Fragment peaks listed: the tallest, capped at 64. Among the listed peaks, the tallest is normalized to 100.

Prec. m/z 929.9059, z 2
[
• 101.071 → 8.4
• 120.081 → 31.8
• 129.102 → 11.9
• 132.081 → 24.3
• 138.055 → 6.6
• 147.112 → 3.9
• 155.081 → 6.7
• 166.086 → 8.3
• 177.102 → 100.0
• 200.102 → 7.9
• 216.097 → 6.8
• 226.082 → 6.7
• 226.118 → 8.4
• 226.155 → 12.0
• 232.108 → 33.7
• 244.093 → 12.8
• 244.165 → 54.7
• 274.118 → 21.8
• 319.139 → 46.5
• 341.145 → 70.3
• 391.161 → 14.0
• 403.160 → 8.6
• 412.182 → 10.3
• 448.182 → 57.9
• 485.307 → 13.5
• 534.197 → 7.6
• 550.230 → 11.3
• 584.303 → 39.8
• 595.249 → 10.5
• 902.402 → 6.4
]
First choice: [+57.0215]-FNEFFSQSC[+57.0215]APGADPK
Confidence: 40%
Next best: none
Labelled peaks: immonium Q = 101.071 | immonium F = 120.081 | y1-H2O = 129.102 | y1 = 147.112 | int(PG) = 155.081 | a1 = 177.102 | int(SQ) = 216.097 | int(NE-H2O) = 226.082 | int(APG) = 226.118 | y2-H2O = 226.155 | int(NE) = 244.093 | y2 = 244.165 | b2 = 319.139 | int(PGAD) = 341.145 | int(NEF) = 391.161 | b3 = 448.182 | y6 = 584.303 | b4 = 595.249 | y9 = 902.402

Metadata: Material from Mus musculus was analysed. The sample: strain: CD1; material: plasma; extract: heparin-bound fraction; health: normal pancreas. Proteins were cut into peptides with trypsin. Source instrument: Q Exactive.